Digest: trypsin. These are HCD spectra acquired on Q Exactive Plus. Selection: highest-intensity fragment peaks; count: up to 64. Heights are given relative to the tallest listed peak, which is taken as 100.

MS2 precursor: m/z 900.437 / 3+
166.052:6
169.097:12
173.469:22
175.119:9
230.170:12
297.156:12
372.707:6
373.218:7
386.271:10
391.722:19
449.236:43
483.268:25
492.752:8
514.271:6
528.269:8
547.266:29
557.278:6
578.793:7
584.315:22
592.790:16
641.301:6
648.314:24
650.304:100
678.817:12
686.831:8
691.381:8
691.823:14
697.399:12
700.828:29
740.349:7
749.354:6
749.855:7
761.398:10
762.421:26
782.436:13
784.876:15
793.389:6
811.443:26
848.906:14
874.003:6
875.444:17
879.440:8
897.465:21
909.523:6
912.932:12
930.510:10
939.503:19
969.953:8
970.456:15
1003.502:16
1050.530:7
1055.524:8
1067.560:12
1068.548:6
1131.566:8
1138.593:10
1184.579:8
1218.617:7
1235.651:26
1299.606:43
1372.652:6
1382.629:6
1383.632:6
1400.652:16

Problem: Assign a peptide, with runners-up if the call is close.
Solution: [TMT6plex]-RPSPDDSAEDTPAQQNITPM[Oxidation]QR, very high, 99%

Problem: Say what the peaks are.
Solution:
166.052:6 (unknown)
169.097:12 (PA internal)
173.469:22 (unknown)
175.119:9 (y1)
230.170:12 (cleaved tag)
297.156:12 (PAQ internal)
372.707:6 (unknown)
373.218:7 (unknown)
386.271:10 (b1)
391.722:19 (b5^2+)
449.236:43 (b6^2+)
483.268:25 (y4-CH4SO)
492.752:8 (b7^2+)
514.271:6 (unknown)
528.269:8 (b8^2+)
547.266:29 (y4)
557.278:6 (y9-H2O^2+)
578.793:7 (unknown)
584.315:22 (y5-CH4SO)
592.790:16 (b9^2+)
641.301:6 (b10-H2O^2+)
648.314:24 (y5)
650.304:100 (b10^2+)
678.817:12 (unknown)
686.831:8 (unknown)
691.381:8 (unknown)
691.823:14 (b11-H2O^2+)
697.399:12 (y6-CH4SO)
700.828:29 (b11^2+)
740.349:7 (b12-H2O^2+)
749.354:6 (b12^2+)
749.855:7 (y13-NH3^2+)
761.398:10 (y6)
762.421:26 (unknown)
782.436:13 (b5)
784.876:15 (b13^2+)
793.389:6 (unknown)
811.443:26 (y7-CH4SO)
848.906:14 (b14^2+)
874.003:6 (unknown)
875.444:17 (y7)
879.440:8 (unknown)
897.465:21 (b6)
909.523:6 (unknown)
912.932:12 (b15^2+)
930.510:10 (unknown)
939.503:19 (y8-CH4SO)
969.953:8 (b16^2+)
970.456:15 (b16^2+ M+1)
1003.502:16 (y8)
1050.530:7 (unknown)
1055.524:8 (b8)
1067.560:12 (y9-CH4SO)
1068.548:6 (unknown)
1131.566:8 (y9)
1138.593:10 (y10-CH4SO)
1184.579:8 (b9)
1218.617:7 (unknown)
1235.651:26 (y11-CH4SO)
1299.606:43 (b10)
1372.652:6 (a11)
1382.629:6 (b11-H2O)
1383.632:6 (b11-NH3)
1400.652:16 (b11)